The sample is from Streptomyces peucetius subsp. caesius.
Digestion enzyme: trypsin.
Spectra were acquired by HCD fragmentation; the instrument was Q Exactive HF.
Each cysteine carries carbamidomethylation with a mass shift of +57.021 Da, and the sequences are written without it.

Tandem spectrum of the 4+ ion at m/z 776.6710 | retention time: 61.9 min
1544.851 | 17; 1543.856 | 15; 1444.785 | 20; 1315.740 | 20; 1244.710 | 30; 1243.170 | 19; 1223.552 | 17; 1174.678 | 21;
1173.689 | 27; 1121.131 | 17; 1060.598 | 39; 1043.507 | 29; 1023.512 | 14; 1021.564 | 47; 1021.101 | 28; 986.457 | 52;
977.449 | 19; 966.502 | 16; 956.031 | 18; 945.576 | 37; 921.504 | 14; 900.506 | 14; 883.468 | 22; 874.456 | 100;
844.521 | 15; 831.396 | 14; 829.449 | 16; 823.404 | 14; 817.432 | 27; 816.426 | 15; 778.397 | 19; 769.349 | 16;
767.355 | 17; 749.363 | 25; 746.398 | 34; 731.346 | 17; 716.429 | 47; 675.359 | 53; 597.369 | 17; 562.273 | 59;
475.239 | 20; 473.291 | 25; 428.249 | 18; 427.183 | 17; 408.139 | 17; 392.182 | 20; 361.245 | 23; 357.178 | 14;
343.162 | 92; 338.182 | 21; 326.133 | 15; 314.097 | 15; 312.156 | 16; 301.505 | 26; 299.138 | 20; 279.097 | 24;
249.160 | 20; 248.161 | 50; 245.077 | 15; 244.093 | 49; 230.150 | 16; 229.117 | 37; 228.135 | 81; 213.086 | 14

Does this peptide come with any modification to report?
None to report.

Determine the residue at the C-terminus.
Lysine, i.e. K.

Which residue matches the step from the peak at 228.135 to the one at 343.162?
Peak-to-peak difference 115.027; matches aspartate (D), residue mass 115.027.

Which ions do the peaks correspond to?
248.161 [y2 +TK], 361.245 [y3 +L], 716.429 [y6 +NQL], 844.521 [y7 +K], 945.576 [y8 +T], 473.291 [y8^2], 1060.598 [y9 +D], 1173.689 [y10 +L], 1244.710 [y11 +A], 1315.740 [y12 +A], 1444.785 [y13 +E], 1543.856 [y14 +V], 900.506 [y16^2 +QK], 1021.101 [y18^2 +LQ], 1121.131 [y20^2 +SI], 1243.170 [y22^2 +DE], 883.468 [y23^3 +Y], 228.135 [b2 +VQ], 343.162 [b3 +D], 230.150 [y2-H2O], 956.031 [y17-NH3^2], 326.133 [b3-NH3], 357.178 [QDL internal], 392.182 [DLY internal], 408.139 [YDE internal], 428.249 [KVEA internal], 1544.851 [y14 M+1]

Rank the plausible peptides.
VQDLYDESILQQKVEAALDTKNQLLTK - almost certain, 99%
Probable co-eluting peptide: YYLHTAPEDLADRDPVDIFGAALSHYR (4+), giving 338.182 [y2], 475.239 [y3], 562.273 [y4], 675.359 [y5], 746.398 [y6], 749.363 [b6], 817.432 [y7], 874.456 [y8]